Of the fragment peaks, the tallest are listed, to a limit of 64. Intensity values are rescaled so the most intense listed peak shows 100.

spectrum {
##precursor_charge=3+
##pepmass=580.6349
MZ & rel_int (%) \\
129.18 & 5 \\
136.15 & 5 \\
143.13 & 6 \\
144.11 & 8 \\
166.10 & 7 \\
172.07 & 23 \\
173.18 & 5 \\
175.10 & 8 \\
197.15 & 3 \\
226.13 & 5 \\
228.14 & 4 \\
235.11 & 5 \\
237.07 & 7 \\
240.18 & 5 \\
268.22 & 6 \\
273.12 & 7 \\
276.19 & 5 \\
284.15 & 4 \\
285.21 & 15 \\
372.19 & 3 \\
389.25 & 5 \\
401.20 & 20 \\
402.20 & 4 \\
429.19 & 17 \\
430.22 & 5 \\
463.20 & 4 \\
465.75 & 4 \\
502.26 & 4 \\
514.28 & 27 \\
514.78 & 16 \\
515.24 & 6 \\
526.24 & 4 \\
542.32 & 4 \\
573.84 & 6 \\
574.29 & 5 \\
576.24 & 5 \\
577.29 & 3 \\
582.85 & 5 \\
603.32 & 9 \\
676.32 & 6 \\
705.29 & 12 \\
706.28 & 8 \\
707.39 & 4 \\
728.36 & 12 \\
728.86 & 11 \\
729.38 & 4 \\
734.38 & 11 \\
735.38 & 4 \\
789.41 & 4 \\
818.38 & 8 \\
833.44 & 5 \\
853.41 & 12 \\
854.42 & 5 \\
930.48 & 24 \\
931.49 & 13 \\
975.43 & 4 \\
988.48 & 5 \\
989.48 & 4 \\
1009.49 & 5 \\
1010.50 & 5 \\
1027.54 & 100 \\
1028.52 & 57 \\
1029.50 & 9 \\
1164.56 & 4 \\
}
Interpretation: NGIGAYHPPVMTIVDR
Conf.: very high, 99%
Modifications: none; Chemical formula: C77H122N22O22S; Calculated mass: 1738.8825 Da; Intensity explained: 60%; Cleavages seen: 11 of 15; From protein: 3-dehydroquinate synthase (Tery_2977, Q110D9); Taxon: Trichodesmium erythraeum; Observed mass: 1738.883 Da; Stretches of unproven order: N1-G2, G4-Y6, V14-D15
Matched peaks:
- 136.15: Imm-Y
- 144.11: a2
- 172.07: b2
- 175.10: y1
- 273.12: y2-NH3
- 285.21: b3
- 372.19: y3-NH3
- 389.25: y3
- 465.75: y8++
- 502.26: y4
- 514.28: y9++
- 576.24: b6
- 582.85: y10++
- 603.32: y5
- 676.32: b13++
- 728.36: y13++
- 734.38: y6
- 735.38: y6 iso1
- 833.44: y7
- 930.48: y8
- 931.49: y8 iso1
- 988.48: b10-H2O
- 1009.49: y9-H2O
- 1027.54: y9
- 1028.52: y9 iso1
- 1164.56: y10

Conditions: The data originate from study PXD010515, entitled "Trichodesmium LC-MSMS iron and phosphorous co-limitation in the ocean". In terms of species, the sample is from Trichodesmium erythraeum IMS101. Conditions of this sample: strain: IMS101. Proteins were subjected to digestion with trypsin. Mass spectrometer used: Orbitrap Fusion. Fragment tolerance: 0.5 m/z.